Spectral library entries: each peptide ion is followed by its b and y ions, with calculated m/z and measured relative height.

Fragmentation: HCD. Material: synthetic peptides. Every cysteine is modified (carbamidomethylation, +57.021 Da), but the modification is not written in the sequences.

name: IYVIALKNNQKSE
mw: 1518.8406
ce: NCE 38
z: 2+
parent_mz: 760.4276
> {"mz": 148.06, "int": 1} (y1)
> {"mz": 235.09, "int": 4} (y2)
> {"mz": 277.15, "int": 100} (b2)
> {"mz": 363.19, "int": 10} (y3)
> {"mz": 376.22, "int": 31} (b3)
> {"mz": 480.76, "int": 1} (y8^2+)
> {"mz": 489.31, "int": 2} (b4)
> {"mz": 491.25, "int": 2} (y4)
> {"mz": 516.28, "int": 2} (y9^2+)
> {"mz": 560.34, "int": 4} (b5)
> {"mz": 572.82, "int": 2} (y10^2+)
> {"mz": 605.29, "int": 4} (y5)
> {"mz": 622.35, "int": 1} (y11^2+)
> {"mz": 719.33, "int": 7} (y6)
> {"mz": 847.43, "int": 10} (y7)
> {"mz": 960.51, "int": 7} (y8)
> {"mz": 1031.55, "int": 12} (y9)
> {"mz": 1144.63, "int": 8} (y10)
> {"mz": 1243.70, "int": 4} (y11)

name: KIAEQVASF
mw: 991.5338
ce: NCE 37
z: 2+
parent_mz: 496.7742
> {"mz": 166.09, "int": 100} (y1)
> {"mz": 242.19, "int": 2} (b2)
> {"mz": 253.12, "int": 61} (y2)
> {"mz": 285.67, "int": 6} (b5^2+)
> {"mz": 313.22, "int": 6} (b3)
> {"mz": 324.16, "int": 2} (y3)
> {"mz": 570.32, "int": 33} (b5)
> {"mz": 669.39, "int": 23} (b6)
> {"mz": 740.43, "int": 9} (b7)
> {"mz": 827.46, "int": 3} (b8)

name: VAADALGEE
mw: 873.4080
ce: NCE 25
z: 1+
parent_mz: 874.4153
> {"mz": 148.06, "int": 8} (y1)
> {"mz": 242.15, "int": 6} (b3)
> {"mz": 277.10, "int": 7} (y2)
> {"mz": 334.12, "int": 11} (y3)
> {"mz": 357.18, "int": 21} (b4)
> {"mz": 428.21, "int": 62} (b5)
> {"mz": 447.21, "int": 41} (y4)
> {"mz": 518.25, "int": 17} (y5)
> {"mz": 541.30, "int": 100} (b6)
> {"mz": 598.32, "int": 25} (b7)
> {"mz": 633.27, "int": 12} (y6)
> {"mz": 704.31, "int": 8} (y7)
> {"mz": 727.36, "int": 29} (b8)

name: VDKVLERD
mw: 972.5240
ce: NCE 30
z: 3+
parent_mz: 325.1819
> {"mz": 210.10, "int": 1} (y3^2+)
> {"mz": 215.10, "int": 2} (b2)
> {"mz": 290.15, "int": 13} (y2)
> {"mz": 343.20, "int": 14} (b3)
> {"mz": 380.22, "int": 11} (y6^2+)
> {"mz": 419.19, "int": 23} (y3)
> {"mz": 437.74, "int": 7} (y7^2+)
> {"mz": 442.27, "int": 2} (b4)
> {"mz": 532.27, "int": 90} (y4)
> {"mz": 631.34, "int": 100} (y5)

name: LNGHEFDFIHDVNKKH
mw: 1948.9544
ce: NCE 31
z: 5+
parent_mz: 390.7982
> {"mz": 156.08, "int": 100} (y1)
> {"mz": 206.64, "int": 1} (y3^2+)
> {"mz": 228.13, "int": 1} (b2)
> {"mz": 263.66, "int": 2} (y4^2+)
> {"mz": 284.17, "int": 7} (y2)
> {"mz": 293.16, "int": 11} (y7^3+)
> {"mz": 313.19, "int": 6} (y5^2+)
> {"mz": 330.85, "int": 2} (y8^3+)
> {"mz": 370.71, "int": 9} (y6^2+)
> {"mz": 379.88, "int": 5} (y9^3+)
> {"mz": 412.27, "int": 4} (y3)
> {"mz": 418.22, "int": 1} (y10^3+)
> {"mz": 422.21, "int": 2} (b4)
> {"mz": 439.24, "int": 57} (y7^2+)
> {"mz": 495.78, "int": 11} (y8^2+)
> {"mz": 526.31, "int": 5} (y4)
> {"mz": 555.94, "int": 2} (y13^3+)
> {"mz": 556.27, "int": 1} (b14^3+)
> {"mz": 569.31, "int": 6} (y9^2+)
> {"mz": 574.95, "int": 2} (y14^3+)
> {"mz": 625.38, "int": 4} (y5)
> {"mz": 626.83, "int": 5} (y10^2+)
> {"mz": 740.40, "int": 10} (y6)
> {"mz": 877.46, "int": 3} (y7)

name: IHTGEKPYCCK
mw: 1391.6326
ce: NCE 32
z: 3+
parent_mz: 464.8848
> {"mz": 147.11, "int": 8} (y1)
> {"mz": 251.15, "int": 75} (b2)
> {"mz": 307.14, "int": 22} (y2)
> {"mz": 352.20, "int": 8} (b3)
> {"mz": 364.15, "int": 53} (y5^2+)
> {"mz": 382.21, "int": 2} (b7^2+)
> {"mz": 428.20, "int": 11} (y6^2+)
> {"mz": 467.17, "int": 33} (y3)
> {"mz": 492.72, "int": 2} (y7^2+)
> {"mz": 521.23, "int": 14} (y8^2+)
> {"mz": 538.26, "int": 6} (b5)
> {"mz": 571.75, "int": 78} (y9^2+)
> {"mz": 623.77, "int": 1} (b10^2+)
> {"mz": 630.24, "int": 34} (y4)
> {"mz": 640.28, "int": 15} (y10^2+)
> {"mz": 666.36, "int": 2} (b6)
> {"mz": 727.29, "int": 100} (y5)
> {"mz": 855.39, "int": 8} (y6)
> {"mz": 1041.45, "int": 6} (y8)
> {"mz": 1142.50, "int": 2} (y9)

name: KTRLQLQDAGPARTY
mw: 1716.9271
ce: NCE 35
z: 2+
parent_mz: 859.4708
> {"mz": 182.08, "int": 3} (y1)
> {"mz": 230.15, "int": 2} (b2)
> {"mz": 283.13, "int": 4} (y2)
> {"mz": 386.25, "int": 9} (b3)
> {"mz": 439.23, "int": 3} (y3)
> {"mz": 499.34, "int": 3} (b4)
> {"mz": 556.31, "int": 2} (b10^2+)
> {"mz": 604.84, "int": 1} (b11^2+)
> {"mz": 607.32, "int": 4} (y5)
> {"mz": 627.39, "int": 5} (b5)
> {"mz": 640.36, "int": 2} (b12^2+)
> {"mz": 664.34, "int": 7} (y6)
> {"mz": 718.41, "int": 15} (b13^2+)
> {"mz": 735.38, "int": 100} (y7)
> {"mz": 740.48, "int": 3} (b6)
> {"mz": 744.90, "int": 4} (y13^2+)
> {"mz": 768.93, "int": 4} (b14^2+)
> {"mz": 795.42, "int": 4} (y14^2+)
> {"mz": 868.54, "int": 6} (b7)
> {"mz": 978.46, "int": 7} (y9)
> {"mz": 983.56, "int": 72} (b8)
> {"mz": 1054.60, "int": 5} (b9)
> {"mz": 1091.55, "int": 8} (y10)
> {"mz": 1111.62, "int": 8} (b10)
> {"mz": 1219.61, "int": 4} (y11)
> {"mz": 1279.71, "int": 1} (b12)
> {"mz": 1332.69, "int": 5} (y12)